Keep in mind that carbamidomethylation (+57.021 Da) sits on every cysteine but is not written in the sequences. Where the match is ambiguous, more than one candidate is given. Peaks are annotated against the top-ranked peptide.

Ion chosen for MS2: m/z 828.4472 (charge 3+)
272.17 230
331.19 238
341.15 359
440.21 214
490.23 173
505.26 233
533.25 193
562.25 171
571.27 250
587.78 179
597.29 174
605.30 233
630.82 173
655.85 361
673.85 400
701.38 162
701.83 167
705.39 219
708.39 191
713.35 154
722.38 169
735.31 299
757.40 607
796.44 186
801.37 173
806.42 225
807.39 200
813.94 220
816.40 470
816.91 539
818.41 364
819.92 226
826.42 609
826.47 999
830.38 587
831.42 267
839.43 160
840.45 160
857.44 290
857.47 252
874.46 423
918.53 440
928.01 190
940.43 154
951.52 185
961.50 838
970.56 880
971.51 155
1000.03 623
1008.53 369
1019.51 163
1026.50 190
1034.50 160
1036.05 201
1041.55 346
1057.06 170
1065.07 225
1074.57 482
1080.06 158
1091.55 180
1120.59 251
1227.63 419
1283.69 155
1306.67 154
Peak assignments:
  970.56 b9
  961.50 y9
  757.40 y14(2+)
  1074.57 y10
  874.46 y8
  655.85 b12(2+)
  341.15 int PQD
  857.44 y8-NH3
  857.47 b8
  813.94 y15(2+)
  705.39 b13(2+)
  440.21 int PQDV
  796.44 b15-H2O(2+)
  840.45 b8-NH3
Sequence: KVDVQSSILPQDVLSSIDNIQGK [90%]
Mods: none
Elemental formula: C107H183N29O38
Calculated mass: 2482.3279 Da
Explained intensity: 29%
Cleavages seen: 6 of 22
Measured neutral mass: 2482.320 Da
Order not fixed by the main ion series: K1-I8, P10-D12, S16-K23

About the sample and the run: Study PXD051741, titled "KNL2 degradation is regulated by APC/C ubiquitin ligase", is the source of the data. Sample species: Arabidopsis thaliana. Experimental condition: extract: IgG bead affinity purification, in-gel tryptic digest. Protein digestion was performed with trypsin. For these measurements the instrument was maXis.